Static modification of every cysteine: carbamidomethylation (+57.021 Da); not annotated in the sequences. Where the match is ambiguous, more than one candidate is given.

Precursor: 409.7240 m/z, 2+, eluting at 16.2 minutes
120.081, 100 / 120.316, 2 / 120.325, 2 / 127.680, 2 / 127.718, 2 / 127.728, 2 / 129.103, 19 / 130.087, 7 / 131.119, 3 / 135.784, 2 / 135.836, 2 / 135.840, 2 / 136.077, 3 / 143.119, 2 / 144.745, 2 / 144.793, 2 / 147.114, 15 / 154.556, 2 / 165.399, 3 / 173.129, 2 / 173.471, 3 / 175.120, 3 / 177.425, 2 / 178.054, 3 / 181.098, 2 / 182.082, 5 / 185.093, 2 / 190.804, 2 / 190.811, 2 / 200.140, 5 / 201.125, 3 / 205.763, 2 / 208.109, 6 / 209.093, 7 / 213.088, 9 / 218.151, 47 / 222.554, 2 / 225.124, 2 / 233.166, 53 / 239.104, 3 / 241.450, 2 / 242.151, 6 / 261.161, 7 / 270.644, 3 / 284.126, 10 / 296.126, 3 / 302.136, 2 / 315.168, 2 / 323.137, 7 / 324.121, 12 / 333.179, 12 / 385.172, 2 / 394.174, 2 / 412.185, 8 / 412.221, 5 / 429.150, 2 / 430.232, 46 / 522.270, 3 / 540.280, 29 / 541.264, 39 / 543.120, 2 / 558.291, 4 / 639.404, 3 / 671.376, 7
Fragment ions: 147.114 y1 +K; 218.151 y2 +A; 333.179 y3 +D; 430.232 y4 +P; 558.291 y5 +Q; 671.376 y6 +L; 261.161 b2 +FL; 129.103 y1-H2O; 130.087 y1-NH3; 200.140 y2-H2O; 201.125 y2-NH3; 315.168 y3-H2O; 412.221 y4-H2O; 540.280 y5-H2O; 541.264 y5-NH3; 270.644 y5-H2O^2+; 233.166 a2; 185.093 PD-CO internal; 213.088 PD internal; 242.151 LQ internal; 284.126 PDA internal; 412.185 QPDA internal; 120.081 Imm-F
Match: FLQPDAK - 0.99
Chemical formula: C38H59N9O11
Monoisotopic mass: 817.4334 Da
Precursor mass error: +0.1 ppm
Protein: Small ribosomal subunit protein uS7 (rpsG, Q1Q142)
Location: 11-17
Measured neutral mass: 817.433 Da
Order not fixed by the main ion series: none

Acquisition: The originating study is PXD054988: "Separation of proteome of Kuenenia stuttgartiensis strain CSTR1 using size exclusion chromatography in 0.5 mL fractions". Material from Candidatus Kuenenia stuttgartensis was analysed. The peptides result from digestion with trypsin. How were the spectra acquired? On Orbitrap Fusion, using HCD.